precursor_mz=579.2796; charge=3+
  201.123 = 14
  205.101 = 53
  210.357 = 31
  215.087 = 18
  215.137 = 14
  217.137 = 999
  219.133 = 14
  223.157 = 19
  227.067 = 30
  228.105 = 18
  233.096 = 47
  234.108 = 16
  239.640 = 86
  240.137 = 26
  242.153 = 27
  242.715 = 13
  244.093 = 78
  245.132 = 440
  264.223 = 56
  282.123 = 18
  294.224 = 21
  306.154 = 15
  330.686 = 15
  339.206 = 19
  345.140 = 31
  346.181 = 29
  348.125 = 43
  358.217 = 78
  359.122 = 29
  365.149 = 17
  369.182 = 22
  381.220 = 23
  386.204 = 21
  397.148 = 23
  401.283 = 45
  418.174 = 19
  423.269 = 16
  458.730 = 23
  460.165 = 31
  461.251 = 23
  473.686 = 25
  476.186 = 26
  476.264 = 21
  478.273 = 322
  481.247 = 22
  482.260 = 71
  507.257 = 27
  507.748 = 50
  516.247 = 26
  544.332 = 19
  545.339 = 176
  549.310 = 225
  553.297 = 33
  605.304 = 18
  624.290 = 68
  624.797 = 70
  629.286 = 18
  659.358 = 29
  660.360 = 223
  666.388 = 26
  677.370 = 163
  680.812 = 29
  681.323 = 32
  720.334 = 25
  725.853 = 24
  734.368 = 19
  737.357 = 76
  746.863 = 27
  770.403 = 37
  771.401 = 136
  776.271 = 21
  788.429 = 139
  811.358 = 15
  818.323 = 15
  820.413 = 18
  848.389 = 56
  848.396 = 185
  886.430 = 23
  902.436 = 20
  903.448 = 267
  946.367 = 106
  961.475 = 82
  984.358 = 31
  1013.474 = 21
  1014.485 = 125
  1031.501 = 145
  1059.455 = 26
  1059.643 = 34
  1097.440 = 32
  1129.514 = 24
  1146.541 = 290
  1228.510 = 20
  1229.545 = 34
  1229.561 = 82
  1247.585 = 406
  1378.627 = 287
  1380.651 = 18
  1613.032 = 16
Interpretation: IMIMTDQDQDGSHIK(+4.03), 0.99
PTMs: a SILAC label on K15; Precursor mass error: -2.8 ppm; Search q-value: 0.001; Observed mass: 1734.817 Da; Order not fixed by the main ion series: I1-M2, G11-S12, I14-K15
What each peak is:
217.137,a2
245.132,b2
1247.585,y11
1146.541,y10
1378.627,y12
903.448,y8
660.360,y6
545.339,y5
1031.501,y9
788.429,y7
771.401,y7-NH3
1014.485,y9-NH3
1229.561,y11-H2O
244.093,int. DQ
358.217,b3
737.357,y13-H2O 2+
624.797,y11 2+ iso1
624.290,y11 2+
264.223,y2
205.101,int. MT-CO
507.748,y9-NH3 2+
233.096,int. MT
401.283,y3
348.125,int. MTD
770.403,y7-H2O
345.140,int. TDQ
359.122,int. DQD
346.181,int. IMT
680.812,y12-H2O 2+
507.257,y9-H2O 2+
516.247,y9 2+
1059.455,b9-NH3
476.186,int. MTDQ
1129.514,y10-NH3
397.148,int. DGSH
886.430,y8-NH3
386.204,y7-NH3 2+
215.087,int. MT-H2O
282.123,int. GSH
330.686,y6 2+

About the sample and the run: Source organism: Homo sapiens. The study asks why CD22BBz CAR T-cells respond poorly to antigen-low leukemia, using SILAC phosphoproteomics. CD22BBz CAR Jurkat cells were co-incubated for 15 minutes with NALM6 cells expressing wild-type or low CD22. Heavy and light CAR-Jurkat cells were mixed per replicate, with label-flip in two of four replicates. The peptides result from digestion with trypsin. Source instrument: Q Exactive HF-X. These are deconvoluted peaks, so an ion of higher charge, the precursor included, can appear at its 1+ m/z.